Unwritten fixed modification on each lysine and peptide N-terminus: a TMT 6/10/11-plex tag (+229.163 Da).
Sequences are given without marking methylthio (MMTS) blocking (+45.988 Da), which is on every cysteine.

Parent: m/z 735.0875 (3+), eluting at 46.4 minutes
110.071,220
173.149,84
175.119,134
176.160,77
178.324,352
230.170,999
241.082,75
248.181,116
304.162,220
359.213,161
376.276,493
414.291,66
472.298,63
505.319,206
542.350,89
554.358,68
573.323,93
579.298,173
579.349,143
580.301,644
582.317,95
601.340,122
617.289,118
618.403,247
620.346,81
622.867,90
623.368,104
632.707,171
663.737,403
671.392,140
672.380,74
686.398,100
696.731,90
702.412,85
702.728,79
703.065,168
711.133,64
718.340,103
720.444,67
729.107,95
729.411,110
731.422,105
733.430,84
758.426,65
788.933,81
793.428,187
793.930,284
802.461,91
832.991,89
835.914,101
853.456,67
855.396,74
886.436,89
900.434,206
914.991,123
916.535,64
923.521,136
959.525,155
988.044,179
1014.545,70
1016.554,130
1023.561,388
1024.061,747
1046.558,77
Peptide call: ELQ[Deamidated]AAGKSPEDLEK (99%)
Modifications: deamidation on Q3
Error: +2.5 ppm
Bond coverage: 12 of 13
Observed mass: 2202.241 Da
Residues whose order the peaks leave open: A5-G6
Annotation:
230.17  whole tag
359.21  b1
376.28  y1
472.30  b2
505.32  y2
542.35  internal KSP
579.35  b7^2+
601.34  b3
618.40  y3
622.87  b8^2+
623.37  b8^2+ 13C
671.39  b9^2+
672.38  b4
702.41  y8^2+
729.41  precursor-NH3^3+
733.43  y4
793.43  b11^2+
793.93  b11^2+ 13C
959.53  y6
1046.56  y7

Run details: Sample from Mus musculus. Digestion enzyme: trypsin. These spectra were measured on Orbitrap Fusion Lumos.